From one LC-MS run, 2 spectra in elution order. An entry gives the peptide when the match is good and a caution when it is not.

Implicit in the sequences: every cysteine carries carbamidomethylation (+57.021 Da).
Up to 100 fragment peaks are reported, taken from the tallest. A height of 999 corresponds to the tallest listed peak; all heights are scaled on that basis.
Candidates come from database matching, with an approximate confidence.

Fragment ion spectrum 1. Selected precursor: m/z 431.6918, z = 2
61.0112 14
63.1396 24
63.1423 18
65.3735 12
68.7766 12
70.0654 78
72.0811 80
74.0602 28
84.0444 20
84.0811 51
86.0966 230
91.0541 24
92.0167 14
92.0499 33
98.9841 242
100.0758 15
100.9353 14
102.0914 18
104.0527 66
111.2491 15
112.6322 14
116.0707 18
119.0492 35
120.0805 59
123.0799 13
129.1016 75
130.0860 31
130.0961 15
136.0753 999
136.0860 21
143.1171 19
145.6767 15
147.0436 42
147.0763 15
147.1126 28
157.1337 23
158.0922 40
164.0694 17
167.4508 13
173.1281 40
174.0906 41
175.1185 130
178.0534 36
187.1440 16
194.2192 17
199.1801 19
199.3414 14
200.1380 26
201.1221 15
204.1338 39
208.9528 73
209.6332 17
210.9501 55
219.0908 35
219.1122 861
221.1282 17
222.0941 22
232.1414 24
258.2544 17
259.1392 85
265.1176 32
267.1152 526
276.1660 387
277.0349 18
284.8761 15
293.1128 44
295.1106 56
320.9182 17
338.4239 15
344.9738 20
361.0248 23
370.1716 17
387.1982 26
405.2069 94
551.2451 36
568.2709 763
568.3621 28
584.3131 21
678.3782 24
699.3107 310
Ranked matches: none found

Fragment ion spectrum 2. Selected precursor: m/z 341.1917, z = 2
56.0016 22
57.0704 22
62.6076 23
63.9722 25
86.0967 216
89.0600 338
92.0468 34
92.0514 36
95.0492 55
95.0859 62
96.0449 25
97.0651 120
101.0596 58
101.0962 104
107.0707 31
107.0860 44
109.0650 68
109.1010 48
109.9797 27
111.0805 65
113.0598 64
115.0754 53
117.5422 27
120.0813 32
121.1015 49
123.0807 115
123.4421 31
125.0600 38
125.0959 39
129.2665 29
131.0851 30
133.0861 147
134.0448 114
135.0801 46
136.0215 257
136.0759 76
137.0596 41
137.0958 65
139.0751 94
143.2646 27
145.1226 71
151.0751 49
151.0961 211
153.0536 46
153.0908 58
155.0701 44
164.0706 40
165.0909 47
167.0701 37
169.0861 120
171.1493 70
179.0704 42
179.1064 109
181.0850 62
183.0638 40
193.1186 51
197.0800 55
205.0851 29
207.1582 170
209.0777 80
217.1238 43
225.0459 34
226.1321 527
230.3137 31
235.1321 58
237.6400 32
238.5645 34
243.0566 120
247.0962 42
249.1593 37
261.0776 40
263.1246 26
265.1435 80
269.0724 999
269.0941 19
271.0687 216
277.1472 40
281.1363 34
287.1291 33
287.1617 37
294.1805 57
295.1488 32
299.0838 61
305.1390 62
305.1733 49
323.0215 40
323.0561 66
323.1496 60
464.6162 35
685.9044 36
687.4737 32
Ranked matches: unidentified

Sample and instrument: Sample details: organism: bacterioplankton community (unclassified bacteria); material: seawater, 0.2-3 µm filter fraction (free-living bacteria); setting: coastal North Sea, 1 m depth, spring phytoplankton bloom; time: sampling day 7; time of day: 9 pm (late); fraction: gel slice 20. The sample was digested using trypsin. Fragmentation: HCD; instrument: Q Exactive.